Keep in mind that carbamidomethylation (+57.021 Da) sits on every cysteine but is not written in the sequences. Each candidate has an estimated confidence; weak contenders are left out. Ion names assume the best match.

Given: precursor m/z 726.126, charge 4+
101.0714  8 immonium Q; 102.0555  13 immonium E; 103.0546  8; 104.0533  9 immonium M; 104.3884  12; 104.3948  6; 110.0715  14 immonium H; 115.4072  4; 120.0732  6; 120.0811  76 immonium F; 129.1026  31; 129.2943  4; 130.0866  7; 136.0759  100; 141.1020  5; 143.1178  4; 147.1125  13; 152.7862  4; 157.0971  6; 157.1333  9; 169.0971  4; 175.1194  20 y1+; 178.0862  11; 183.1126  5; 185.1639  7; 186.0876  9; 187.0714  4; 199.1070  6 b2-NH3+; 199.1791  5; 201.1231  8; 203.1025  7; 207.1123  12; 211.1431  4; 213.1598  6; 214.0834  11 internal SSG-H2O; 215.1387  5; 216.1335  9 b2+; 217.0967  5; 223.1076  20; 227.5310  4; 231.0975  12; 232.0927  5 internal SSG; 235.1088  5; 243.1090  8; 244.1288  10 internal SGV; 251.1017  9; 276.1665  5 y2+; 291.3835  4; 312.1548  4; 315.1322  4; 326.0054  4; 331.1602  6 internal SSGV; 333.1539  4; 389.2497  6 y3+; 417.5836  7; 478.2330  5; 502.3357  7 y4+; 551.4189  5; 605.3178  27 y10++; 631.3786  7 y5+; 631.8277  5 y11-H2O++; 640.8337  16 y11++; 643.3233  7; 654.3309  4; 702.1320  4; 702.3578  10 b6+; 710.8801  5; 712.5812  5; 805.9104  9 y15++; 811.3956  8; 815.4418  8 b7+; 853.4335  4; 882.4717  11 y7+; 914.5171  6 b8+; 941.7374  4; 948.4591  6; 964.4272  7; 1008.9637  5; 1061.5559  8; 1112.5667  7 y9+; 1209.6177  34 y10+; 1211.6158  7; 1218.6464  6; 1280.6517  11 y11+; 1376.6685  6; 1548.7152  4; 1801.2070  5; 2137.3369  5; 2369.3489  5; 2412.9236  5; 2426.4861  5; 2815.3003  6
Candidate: SKLNQMLVTEFSSGVAPTENHEILTR (99%)
Modifications: none
Theoretical neutral mass: 2900.4702 Da
Cleavages seen: 14 of 25
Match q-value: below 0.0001
Taxon: Bordetella bronchiseptica
Neutral mass: 2900.475 Da
Order taken from the database: S1-K2, L3-M6, T9-F11, S12-V15, T18-E19, N20-H21

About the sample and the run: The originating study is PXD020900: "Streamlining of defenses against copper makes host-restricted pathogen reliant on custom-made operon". In terms of species, the sample is from Bordetella bronchiseptica. Conditions of this sample: material: cells; medium: Stainer-Scholte medium. Proteolysis was carried out with trypsin. The instrument was Q Exactive.